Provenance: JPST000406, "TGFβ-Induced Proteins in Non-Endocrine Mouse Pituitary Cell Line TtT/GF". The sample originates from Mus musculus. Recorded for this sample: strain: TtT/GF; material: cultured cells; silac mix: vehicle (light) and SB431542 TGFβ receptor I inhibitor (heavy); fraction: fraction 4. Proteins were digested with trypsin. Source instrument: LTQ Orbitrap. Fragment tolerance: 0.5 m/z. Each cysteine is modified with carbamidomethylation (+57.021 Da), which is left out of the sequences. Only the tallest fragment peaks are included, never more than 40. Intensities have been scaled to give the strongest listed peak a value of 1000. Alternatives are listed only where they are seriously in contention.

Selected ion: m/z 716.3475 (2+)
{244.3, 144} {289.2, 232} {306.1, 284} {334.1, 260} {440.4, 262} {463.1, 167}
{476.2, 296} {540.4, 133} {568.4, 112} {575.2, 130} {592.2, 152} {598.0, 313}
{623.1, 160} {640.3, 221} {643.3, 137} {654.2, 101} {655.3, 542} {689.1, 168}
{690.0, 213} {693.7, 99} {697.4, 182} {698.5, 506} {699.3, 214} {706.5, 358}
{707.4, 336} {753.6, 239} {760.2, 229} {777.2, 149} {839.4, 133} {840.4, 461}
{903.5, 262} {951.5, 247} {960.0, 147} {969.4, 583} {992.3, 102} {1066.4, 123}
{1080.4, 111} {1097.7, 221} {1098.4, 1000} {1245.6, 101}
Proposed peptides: {"WFEENASQSTVK(+6)": "almost certain, 99%"}
Molecular formula: C57[13C]6H92N16O22
Theoretical neutral mass: 1430.6773 Da
Precursor error: +2.2 ppm
Share of listed intensity explained: 50%
From protein: Interleukin enhancer-binding factor 2 (Ilf2, Q9CXY6)
Location: 210-221
Protein's organism: Mus musculus
Observed mass: 1430.680 Da
Residues whose order the peaks leave open: N5-A6, S9-K12
Fragment assignments:
{244.3, 144}(unknown) {289.2, 232}(unknown) {306.1, 284}(a2) {334.1, 260}(b2) {440.4, 262}(y4) {463.1, 167}(b3)
{476.2, 296}(unknown) {540.4, 133}(unknown) {568.4, 112}(y5) {575.2, 130}(unknown) {592.2, 152}(b4) {598.0, 313}(unknown)
{623.1, 160}(unknown) {640.3, 221}(unknown) {643.3, 137}(unknown) {654.2, 101}(unknown) {655.3, 542}(y6) {689.1, 168}(b5-17)
{690.0, 213}(unknown) {693.7, 99}(unknown) {697.4, 182}(unknown) {698.5, 506}(unknown) {699.3, 214}(unknown) {706.5, 358}(unknown)
{707.4, 336}(unknown) {753.6, 239}(unknown) {760.2, 229}(b6-17) {777.2, 149}(b6) {839.4, 133}(unknown) {840.4, 461}(y8)
{903.5, 262}(unknown) {951.5, 247}(y9-18) {960.0, 147}(unknown) {969.4, 583}(y9) {992.3, 102}(b8) {1066.4, 123}(unknown)
{1080.4, 111}(y10-18) {1097.7, 221}(unknown) {1098.4, 1000}(y10) {1245.6, 101}(y11)